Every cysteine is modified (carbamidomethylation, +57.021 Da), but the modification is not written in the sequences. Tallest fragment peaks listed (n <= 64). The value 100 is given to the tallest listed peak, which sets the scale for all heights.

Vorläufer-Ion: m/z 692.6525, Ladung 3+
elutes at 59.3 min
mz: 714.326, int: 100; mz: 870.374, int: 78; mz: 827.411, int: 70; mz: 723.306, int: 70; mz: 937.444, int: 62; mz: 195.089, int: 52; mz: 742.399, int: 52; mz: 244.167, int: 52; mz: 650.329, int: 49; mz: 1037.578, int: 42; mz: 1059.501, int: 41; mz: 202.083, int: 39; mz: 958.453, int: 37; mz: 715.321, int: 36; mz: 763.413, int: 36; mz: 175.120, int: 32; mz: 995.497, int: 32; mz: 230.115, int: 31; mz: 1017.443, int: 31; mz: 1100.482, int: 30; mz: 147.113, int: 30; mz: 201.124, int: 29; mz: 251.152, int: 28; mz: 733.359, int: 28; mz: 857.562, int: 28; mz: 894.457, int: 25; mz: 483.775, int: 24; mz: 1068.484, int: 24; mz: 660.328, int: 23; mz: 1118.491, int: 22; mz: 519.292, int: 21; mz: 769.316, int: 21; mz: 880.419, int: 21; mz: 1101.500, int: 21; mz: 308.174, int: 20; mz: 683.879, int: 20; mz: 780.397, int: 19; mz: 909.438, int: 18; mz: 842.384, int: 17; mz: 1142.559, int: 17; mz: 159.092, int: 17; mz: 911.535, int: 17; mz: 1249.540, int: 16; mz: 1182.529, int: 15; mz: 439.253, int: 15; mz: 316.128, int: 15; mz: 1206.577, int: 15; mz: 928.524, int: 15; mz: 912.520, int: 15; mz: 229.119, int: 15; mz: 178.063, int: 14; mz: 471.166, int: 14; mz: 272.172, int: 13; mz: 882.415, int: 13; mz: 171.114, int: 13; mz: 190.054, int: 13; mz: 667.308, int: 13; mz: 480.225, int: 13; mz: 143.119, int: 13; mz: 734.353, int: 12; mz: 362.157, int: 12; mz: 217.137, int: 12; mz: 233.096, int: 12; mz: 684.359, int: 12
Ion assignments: {"147.113": "y1 +K", "244.167": "y2 +P", "714.326": "y6", "827.411": "y7 +I", "958.453": "y8 +M", "1059.501": "y9 +T", "1206.577": "y10 +F", "195.089": "b2 +GH", "308.174": "b3 +L", "480.225": "b5 +GD", "723.306": "b7 +QD", "362.157": "b7++", "870.374": "b8 +F", "1017.443": "b9 +F", "1118.491": "b10 +T", "1249.540": "b11 +M", "650.329": "y6-CH4SO", "763.413": "y7-CH4SO", "894.457": "y8-CH4SO", "995.497": "y9-CH4SO", "1100.482": "b10-H2O", "842.384": "a8", "471.166": "int. GM[+15.9949]EH"}
First choice: GHLGDQDFFTMIGM[+15.9949]EHPK
How sure: 0.99
Elemental formula: C91H134N24O28S2
Monoisotopic mass: 2074.9241 Da
Mass error: +5.6 ppm
Matched intensity: 49%
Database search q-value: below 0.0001
Measured neutral mass: 2074.936 Da
Residues the ladder does not order: G1-H2, G4-D5, Q6-D7, G13-H16

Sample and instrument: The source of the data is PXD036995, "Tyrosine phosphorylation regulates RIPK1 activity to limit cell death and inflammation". The sample is from Homo sapiens. The study asks how tyrosine phosphorylation of RIPK1 regulates TNF-induced cell death and inflammation. For the proteomics part, Flag-tagged human RIPK1 was overexpressed in HEK293T cells and immunoprecipitated to identify associated proteins, including candidate kinases, by LC-MS/MS of excised gel bands. Conditions of this sample: strain: HEK293T; material: cells; genotype: overexpression of Flag-tagged human RIPK1; treatment: anti-Flag pull-down of Flag-RIPK1; extract: anti-Flag immunoprecipitate, in-gel tryptic digest. The digesting enzyme was trypsin. Tandem mass spectra were obtained on Orbitrap Fusion by means of HCD fragmentation.